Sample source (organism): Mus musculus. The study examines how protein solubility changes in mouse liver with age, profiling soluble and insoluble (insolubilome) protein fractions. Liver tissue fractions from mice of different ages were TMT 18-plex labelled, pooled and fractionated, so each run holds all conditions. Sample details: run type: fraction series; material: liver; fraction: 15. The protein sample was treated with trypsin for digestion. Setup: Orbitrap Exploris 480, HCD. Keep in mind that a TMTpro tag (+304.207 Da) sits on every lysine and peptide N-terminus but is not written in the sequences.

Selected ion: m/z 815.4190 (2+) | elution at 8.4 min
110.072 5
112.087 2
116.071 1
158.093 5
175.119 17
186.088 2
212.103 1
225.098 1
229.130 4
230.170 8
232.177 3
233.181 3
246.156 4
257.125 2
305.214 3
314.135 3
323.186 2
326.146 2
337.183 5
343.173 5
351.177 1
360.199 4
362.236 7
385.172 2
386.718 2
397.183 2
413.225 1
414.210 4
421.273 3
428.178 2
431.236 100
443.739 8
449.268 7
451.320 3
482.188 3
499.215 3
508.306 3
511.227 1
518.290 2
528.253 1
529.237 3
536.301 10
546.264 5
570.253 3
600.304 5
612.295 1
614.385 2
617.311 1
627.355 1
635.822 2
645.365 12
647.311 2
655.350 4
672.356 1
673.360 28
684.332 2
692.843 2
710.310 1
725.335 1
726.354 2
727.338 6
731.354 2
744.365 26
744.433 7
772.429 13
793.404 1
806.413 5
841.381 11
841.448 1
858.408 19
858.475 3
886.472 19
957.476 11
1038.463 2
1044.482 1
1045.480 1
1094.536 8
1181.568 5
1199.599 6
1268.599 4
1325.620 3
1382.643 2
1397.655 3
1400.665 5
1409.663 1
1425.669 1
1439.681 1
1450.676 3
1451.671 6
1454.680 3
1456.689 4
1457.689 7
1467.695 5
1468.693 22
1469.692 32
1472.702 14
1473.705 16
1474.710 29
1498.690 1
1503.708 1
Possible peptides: {"GSSHVNPTDANAR": "near certain, 99%"}
Elemental formula: C60[13C]7H109N21[15N]2O24
Error: +2.6 ppm
Intensity explained: 67%
Bonds covered: 12 of 12
Protein: Polymeric immunoglobulin receptor (Pigr, O70570)
Position in protein: 570-582
Protein's organism: Mus musculus
Observed mass: 1628.823 Da
Residues the ladder does not order: none
Interpreted peaks: imm. H at 110.072; imm. R-NH3 at 112.087; y(1)-NH3+ at 158.093; y(1)+ at 175.119; int(AN) at 186.088; int(NP) at 212.103; int(SH) at 225.098; y(2)-NH3+ at 229.130; y(2)+ at 246.156; int(ANA) at 257.125; cleaved tag at 305.214; int(PTD) at 314.135; y(3)-NH3+ at 343.173; int(HVN) at 351.177; y(3)+ at 360.199; b(1)+ at 362.236; int(PTDA) at 385.172; y(4)-H2O+ at 413.225; y(4)-NH3+ at 414.210; a(2)+ at 421.273; int(NPTD) at 428.178; y(4)+ at 431.236; b(6)++ at 443.739; b(2)+ at 449.268; int(PTDAN) at 499.215; a(3)+ at 508.306; b(3)-H2O+ at 518.290; y(5)-H2O+ at 528.253; y(5)-NH3+ at 529.237; b(3)+ at 536.301; y(5)+ at 546.264; int(PTDANA) at 570.253; b(9)++ at 600.304; b(10)++ at 635.822; a(4)+ at 645.365; y(6)+ at 647.311; b(4)-H2O+ at 655.350; b(4)+ at 673.360; b(11)-NH3++ at 684.332; b(11)++ at 692.843; y(7)-H2O+ at 726.354; y(7)-NH3+ at 727.338; y(7)+ at 744.365; a(5)+ at 744.433; b(5)+ at 772.429; precursor-H2O++ at 806.413; y(8)-NH3+ at 841.381; y(8)+ at 858.408; a(6)+ at 858.475; b(6)+ at 886.472; y(9)+ at 957.476; y(10)+ at 1094.536; y(11)+ at 1181.568; b(9)+ at 1199.599; y(12)+ at 1268.599